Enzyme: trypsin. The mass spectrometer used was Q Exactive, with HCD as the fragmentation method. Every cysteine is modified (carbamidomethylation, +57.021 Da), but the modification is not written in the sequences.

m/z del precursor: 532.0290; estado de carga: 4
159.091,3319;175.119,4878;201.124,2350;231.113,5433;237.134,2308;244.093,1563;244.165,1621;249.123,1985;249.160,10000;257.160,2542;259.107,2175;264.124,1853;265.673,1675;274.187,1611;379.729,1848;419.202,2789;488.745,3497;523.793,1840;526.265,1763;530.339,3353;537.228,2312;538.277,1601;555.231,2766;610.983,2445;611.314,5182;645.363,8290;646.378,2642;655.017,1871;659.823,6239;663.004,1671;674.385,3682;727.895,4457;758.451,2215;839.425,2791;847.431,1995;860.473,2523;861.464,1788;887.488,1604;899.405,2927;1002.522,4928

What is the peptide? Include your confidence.
#1 YLQEHPELIDEIDQKVR, secure, 99%

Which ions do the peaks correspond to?
249.160,a2
645.363,y5
1002.522,y8
175.119,y1
727.895,y12^2
530.339,y4
257.160,y2-17
758.451,y6
379.729,y6^2
265.673,y4^2
274.187,y2
887.488,y7

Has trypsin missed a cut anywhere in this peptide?
The number of missed sites is 1: after K15.